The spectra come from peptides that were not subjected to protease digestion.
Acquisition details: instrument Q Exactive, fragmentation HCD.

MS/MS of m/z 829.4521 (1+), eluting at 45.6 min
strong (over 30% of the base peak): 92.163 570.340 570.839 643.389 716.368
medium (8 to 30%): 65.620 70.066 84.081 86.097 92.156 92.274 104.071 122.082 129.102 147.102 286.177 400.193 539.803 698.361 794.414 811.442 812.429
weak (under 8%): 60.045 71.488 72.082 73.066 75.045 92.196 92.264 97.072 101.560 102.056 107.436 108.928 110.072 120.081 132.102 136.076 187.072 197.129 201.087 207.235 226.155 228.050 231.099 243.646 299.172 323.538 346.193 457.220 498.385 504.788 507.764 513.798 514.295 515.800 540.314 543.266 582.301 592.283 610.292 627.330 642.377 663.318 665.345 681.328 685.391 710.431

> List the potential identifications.
GEGRGGLAL
Reliability: very likely, 95%

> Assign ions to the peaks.
86.097 imm L/I | 102.056 imm E | 132.102 y1 | 187.072 b2 | 299.172 internal GGLA | 400.193 b4 | 457.220 b5 | 610.292 b7-17 | 627.330 b7 | 643.389 y7 | 681.328 b8-17 | 698.361 b8 | 811.442 precursor-18 | 812.429 precursor-17

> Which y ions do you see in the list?
y1 and y7.

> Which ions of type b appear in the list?
b2, b4, b5, b7 and b8.